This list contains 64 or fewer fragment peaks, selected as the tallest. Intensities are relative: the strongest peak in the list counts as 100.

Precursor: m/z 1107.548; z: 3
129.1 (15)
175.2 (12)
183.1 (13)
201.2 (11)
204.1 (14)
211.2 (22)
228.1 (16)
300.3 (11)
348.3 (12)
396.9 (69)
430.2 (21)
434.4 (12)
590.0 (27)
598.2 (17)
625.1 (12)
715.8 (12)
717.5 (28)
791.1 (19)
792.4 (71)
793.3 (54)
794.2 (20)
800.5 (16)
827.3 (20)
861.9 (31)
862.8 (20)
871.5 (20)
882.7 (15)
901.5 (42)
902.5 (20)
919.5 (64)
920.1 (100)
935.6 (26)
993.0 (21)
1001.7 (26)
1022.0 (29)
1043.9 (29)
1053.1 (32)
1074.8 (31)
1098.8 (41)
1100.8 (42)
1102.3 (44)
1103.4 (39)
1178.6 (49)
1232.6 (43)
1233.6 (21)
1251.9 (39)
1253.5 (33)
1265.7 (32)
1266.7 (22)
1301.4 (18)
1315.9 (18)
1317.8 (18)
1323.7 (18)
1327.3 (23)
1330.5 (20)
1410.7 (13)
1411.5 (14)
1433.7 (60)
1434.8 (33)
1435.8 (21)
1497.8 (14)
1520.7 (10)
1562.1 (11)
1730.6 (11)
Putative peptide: KGTTPSDLTPDDSPLQSFPASPTSTPPPAPASR, probability 99%
Modified residues: none
Chemical formula: C144H226N38O52
Matched intensity: 40%
Cleavages seen: 15 of 32
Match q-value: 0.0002
From protein: Junctophilin-3 (Jph3, Q9ET77)
Location: 463-495
Protein's organism: Mus musculus
Observed mass: 3319.622 Da
Fragment annotation: y1 = 175.2 | y7++ = 348.3 | y8++ = 396.9 | y4 = 430.2 | y12++ = 590.0 | y6 = 598.2 | y15++ = 717.5 | y16++ = 791.1 | y8 = 792.4 | b8 = 800.5 | b16++ = 827.3 | b17-H2O++ = 861.9 | b9 = 901.5 | b9 isotope = 902.5 | b18-H2O++ = 935.6 | b19++ = 993.0 | y12 = 1178.6 | y13 = 1265.7 | y13 isotope = 1266.7 | y26++ = 1317.8 | b28++ = 1410.7 | y15 = 1433.7 | y15 isotope = 1434.8 | a15 = 1497.8

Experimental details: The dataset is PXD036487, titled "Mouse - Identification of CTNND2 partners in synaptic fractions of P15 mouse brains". Source organism: Mus musculus. Conditions of this sample: strain: Swiss; material: brain synaptic membrane fraction; time: postnatal day 15. Enzymatic digestion was performed using trypsin. The instrument was Orbitrap Fusion, and the fragmentation method was HCD. Fragments were measured at unit resolution, so match them within 0.5 m/z.